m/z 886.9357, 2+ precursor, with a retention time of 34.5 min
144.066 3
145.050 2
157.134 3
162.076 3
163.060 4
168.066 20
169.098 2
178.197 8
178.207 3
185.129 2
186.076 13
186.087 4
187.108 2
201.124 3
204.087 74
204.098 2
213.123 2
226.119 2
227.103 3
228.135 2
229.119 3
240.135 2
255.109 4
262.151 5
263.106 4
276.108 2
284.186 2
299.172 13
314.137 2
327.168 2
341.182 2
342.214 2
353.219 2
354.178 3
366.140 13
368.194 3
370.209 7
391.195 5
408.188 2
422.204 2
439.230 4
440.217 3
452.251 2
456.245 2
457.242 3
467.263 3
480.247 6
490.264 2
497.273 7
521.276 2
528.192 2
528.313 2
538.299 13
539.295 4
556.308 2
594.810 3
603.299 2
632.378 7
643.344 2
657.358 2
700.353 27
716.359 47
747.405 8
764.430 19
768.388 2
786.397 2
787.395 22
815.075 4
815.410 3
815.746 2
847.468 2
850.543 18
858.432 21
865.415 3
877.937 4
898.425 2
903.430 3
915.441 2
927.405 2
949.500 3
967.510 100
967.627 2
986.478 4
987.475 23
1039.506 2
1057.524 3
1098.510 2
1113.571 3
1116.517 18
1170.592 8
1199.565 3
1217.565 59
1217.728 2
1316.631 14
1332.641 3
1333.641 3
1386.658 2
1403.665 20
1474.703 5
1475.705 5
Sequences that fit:
1. ALNASVTEEAAPEVESR [secure]
Formula: C73H121N21O30
Explained intensity: 44%
Bond coverage: 13 of 16
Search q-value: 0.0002
From protein: Uncharacterized protein (LOC112274277, A0A2K1IR35)
Position in protein: 2487-2503
Taxon: Physcomitrium patens
Peak assignments: 1217.565 y11; 716.359 y6; 987.475 y9; 787.395 y7; 858.432 y8; 1403.665 y13; 1116.517 y10; 1316.631 y12; 538.299 b6-H2O; 299.172 b3; 370.209 b4; 262.151 y2; 1475.705 y14 iso1; 1474.703 y14; 391.195 y3; 439.230 b5-H2O; 986.478 b10; 877.937 prec-H2O^2; 186.087 internal NA; 201.124 internal VT; 457.242 b5; 440.217 b5-NH3; 227.103 internal PE; 1057.524 b11; 157.134 a2; 1199.565 y11-H2O; 229.119 internal EV; 657.358 b7; 490.264 y4; 556.308 b6; 187.108 internal SV; 342.214 a4; 240.135 internal AAP; 768.388 b8-H2O; 915.441 b9; 228.135 internal LN; 1098.510 y10-H2O; 786.397 b8; 185.129 b2; 169.098 internal AP; 1039.506 b11-H2O; 528.313 a6

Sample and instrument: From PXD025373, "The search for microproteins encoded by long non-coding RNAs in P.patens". Sample origin: Physcomitrium patens. Endogenous peptide extraction as described previously; LC-MS/MS on a Q Exactive HF. The sample: material: gametophore; extract: endogenous peptides. Enzyme field: none; sample not digested. For these measurements the instrument was Q Exactive HF and fragmentation was done by HCD.